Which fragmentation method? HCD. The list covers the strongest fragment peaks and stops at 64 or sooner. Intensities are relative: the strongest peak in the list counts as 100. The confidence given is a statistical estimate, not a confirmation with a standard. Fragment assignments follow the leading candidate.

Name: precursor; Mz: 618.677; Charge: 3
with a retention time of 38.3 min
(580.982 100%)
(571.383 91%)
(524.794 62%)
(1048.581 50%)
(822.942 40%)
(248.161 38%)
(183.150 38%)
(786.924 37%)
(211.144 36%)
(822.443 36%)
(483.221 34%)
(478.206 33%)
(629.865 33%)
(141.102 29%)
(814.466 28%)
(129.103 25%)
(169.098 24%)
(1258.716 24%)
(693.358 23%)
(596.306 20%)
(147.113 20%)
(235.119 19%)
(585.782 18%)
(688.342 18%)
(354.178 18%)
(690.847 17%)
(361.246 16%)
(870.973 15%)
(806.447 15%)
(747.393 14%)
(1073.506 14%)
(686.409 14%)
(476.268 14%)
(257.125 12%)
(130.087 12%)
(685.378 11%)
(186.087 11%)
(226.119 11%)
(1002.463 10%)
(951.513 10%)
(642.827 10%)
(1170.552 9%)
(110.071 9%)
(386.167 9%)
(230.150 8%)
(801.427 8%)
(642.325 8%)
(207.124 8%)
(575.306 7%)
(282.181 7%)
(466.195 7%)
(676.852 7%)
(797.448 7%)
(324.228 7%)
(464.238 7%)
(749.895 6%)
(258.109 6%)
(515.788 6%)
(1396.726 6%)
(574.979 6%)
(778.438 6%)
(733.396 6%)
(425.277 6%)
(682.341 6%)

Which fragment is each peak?
580.982	y(16)+++
571.383	y(5)
524.794	y(9)++
1048.581	y(9)
822.942	y(15)++ isotope
248.161	y(2)
183.150	a(2)
786.924	y(14)++
211.144	b(2)
822.443	y(15)++
483.221	internal PAGQE
478.206	internal PHQD
629.865	y(11)++
141.102	internal PA-CO
814.466	y(7)
129.103	y(1)-H2O
169.098	internal PA
1258.716	y(11)
693.358	b(7)
596.306	b(6)
147.113	y(1)
235.119	internal PH
688.342	internal PLPHQD
354.178	internal PAGQ
690.847	b(13)++
361.246	y(3)
870.973	y(16)++
806.447	b(8)
747.393	b(14)++
686.409	y(6)
476.268	y(8)++
257.125	internal AGQ
130.087	y(1)-NH3
685.378	y(12)-H2O++
186.087	internal GQ
226.119	internal PAG
642.827	b(12)++ isotope
110.071	imm. H
386.167	internal AGQE
230.150	y(2)-H2O
642.325	b(12)++
207.124	internal PH-CO
282.181	b(3)
797.448	y(7)-NH3
324.228	internal PLL
749.895	y(13)-NH3++
258.109	internal QE
515.788	y(9)-H2O++
425.277	internal PLLT
682.341	b(13)-NH3++

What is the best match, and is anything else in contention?
1) LPAGQEPLPHQDPLLTK (near certain)